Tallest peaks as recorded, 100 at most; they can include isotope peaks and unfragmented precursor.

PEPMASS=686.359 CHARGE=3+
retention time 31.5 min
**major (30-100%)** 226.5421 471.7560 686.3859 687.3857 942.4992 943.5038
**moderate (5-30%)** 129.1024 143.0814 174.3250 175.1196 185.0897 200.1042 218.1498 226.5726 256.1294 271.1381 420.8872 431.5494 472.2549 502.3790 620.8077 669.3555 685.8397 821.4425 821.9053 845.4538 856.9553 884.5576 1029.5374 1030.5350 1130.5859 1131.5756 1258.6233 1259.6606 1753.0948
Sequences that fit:
- AATTAAQALQTSPGGGEEKLR: strong, 90%
PTMs: none
Molecular formula: C85H145N27O32
Share of listed intensity explained: 42%
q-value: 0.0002
Fragment matches: 942.50 y9, 943.50 y9 isotope, 471.76 y9++, 143.08 b2, 1130.59 y11, 1029.54 y10, 472.25 y9++ isotope, 200.10 int(AQ), 856.96 y17++, 1030.54 y10 isotope, 821.44 y16++, 845.45 y8, 175.12 y1

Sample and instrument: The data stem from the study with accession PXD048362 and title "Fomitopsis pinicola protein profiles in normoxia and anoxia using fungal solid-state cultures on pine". Material from Fomitopsis pinicola was analysed. Shotgun proteomics compared the brown-rot fungus Fomitopsis pinicola grown in solid-state culture on pine wood under normoxia (air) and anoxia (nitrogen). The aim was to characterise the molecular changes, including wood-degrading enzymes, induced by each atmosphere. The protease here was trypsin. The spectra were recorded on Orbitrap Exploris 480.